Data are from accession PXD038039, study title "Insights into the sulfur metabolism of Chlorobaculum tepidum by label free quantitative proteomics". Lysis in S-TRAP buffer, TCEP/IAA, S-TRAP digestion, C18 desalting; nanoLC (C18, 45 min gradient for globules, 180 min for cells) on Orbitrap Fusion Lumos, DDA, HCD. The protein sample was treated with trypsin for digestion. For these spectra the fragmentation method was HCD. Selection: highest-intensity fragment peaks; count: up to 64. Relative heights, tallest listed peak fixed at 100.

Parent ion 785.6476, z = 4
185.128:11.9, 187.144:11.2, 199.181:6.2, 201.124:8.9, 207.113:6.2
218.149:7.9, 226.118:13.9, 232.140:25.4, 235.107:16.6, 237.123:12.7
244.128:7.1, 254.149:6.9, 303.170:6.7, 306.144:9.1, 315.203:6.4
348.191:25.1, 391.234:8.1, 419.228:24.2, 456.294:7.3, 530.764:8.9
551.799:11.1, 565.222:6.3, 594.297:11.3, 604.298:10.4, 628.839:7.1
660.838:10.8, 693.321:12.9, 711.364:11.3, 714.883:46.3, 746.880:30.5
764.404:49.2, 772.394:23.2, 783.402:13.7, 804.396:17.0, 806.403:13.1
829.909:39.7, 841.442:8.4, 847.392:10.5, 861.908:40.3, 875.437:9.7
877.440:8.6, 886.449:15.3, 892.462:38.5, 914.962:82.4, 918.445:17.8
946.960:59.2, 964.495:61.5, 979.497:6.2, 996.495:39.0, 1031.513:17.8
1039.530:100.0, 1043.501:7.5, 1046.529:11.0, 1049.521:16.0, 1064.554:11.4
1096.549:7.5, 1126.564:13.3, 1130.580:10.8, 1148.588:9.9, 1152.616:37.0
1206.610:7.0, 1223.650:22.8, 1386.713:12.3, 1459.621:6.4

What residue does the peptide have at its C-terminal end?
R = arginine.

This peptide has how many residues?
It contains 29 residues.

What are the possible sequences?
  LKDGTYQAATVVGLDDATLFGRPEM[Oxidation]LEGR - 99%

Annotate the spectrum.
{"232.140": "y2+", "847.392": "y7+", "530.764": "y9++", "604.298": "y10++", "660.838": "y11++", "711.364": "y12++", "746.880": "y13++", "804.396": "y14++", "861.908": "y15++", "918.445": "y16++", "946.960": "y17++", "996.495": "y18++", "1096.549": "y20++", "806.403": "b7+", "877.440": "b8+", "1049.521": "b10+", "1148.588": "b11+", "783.402": "y7-CH4SO+", "1043.501": "y9-NH3+", "628.839": "y11-CH4SO++", "714.883": "y13-CH4SO++", "772.394": "y14-CH4SO++", "829.909": "y15-CH4SO++", "886.449": "y16-CH4SO++", "914.962": "y17-CH4SO++", "964.495": "y18-CH4SO++", "1064.554": "y20-CH4SO++", "1031.513": "b10-H2O+", "1130.580": "b11-H2O+", "226.118": "int AAT-H2O", "244.128": "int AAT"}
Further peaks fit a co-eluting peptide: IAYAIFQGLQQYR, charge 2, m/z 785.92; its peaks: b2+ 185.128, b3+ 348.191, b4+ 419.228, y4+ 594.297, y6+ 764.404, y7+ 892.462, y8+ 1039.530, y9+ 1152.616, y10+ 1223.650, y11+ 1386.713